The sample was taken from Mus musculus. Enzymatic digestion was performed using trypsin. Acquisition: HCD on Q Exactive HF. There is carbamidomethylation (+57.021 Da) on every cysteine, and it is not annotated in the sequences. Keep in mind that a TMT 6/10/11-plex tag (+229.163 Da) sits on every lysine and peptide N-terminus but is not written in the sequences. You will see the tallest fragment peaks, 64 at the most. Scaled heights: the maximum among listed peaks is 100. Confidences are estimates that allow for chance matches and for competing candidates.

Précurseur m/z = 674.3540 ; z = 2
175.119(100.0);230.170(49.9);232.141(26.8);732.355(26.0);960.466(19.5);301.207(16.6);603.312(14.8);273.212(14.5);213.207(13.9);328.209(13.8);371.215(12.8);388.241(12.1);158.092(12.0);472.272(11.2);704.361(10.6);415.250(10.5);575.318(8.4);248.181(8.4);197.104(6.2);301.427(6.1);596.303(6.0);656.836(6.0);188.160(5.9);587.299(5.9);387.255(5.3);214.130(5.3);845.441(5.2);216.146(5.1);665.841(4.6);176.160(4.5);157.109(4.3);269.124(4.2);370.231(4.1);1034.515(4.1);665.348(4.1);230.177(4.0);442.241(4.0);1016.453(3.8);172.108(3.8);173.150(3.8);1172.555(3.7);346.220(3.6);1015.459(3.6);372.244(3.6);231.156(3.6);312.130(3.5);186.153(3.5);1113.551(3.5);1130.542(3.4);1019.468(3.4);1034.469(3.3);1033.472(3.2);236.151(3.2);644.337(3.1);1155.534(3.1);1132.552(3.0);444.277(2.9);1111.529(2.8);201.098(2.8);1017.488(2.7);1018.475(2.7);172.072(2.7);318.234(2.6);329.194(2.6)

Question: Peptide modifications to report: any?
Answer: No modifications to list.

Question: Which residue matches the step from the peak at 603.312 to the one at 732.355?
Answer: The observed gap, 129.043, agrees with the residue mass of glutamate (E), 129.043.

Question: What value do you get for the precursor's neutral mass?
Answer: 1346.693 Da, obtained as 2 × (m/z − 1.00728).

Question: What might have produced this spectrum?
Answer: ANGMELDGRR, probability 99%

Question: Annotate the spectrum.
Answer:
157.11 → y1-H2O
158.09 → y1-NH3
172.07 → internal NG
175.12 → y1
214.13 → internal GR
230.17 → whole tag
273.21 → a1
301.21 → b1
370.23 → y3-H2O
371.22 → y3-NH3
387.26 → a2
388.24 → y3
415.25 → b2
442.24 → internal LDGR
444.28 → a3
472.27 → b3
575.32 → a4
587.30 → b9 2+
603.31 → b4
665.35 → prec-H2O 2+
665.84 → prec-NH3 2+
704.36 → a5
732.36 → b5
845.44 → b6
960.47 → b7
1017.49 → b8

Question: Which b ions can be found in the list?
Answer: b1, b2, b3, b4, b5, b6, b7, b8 and b9.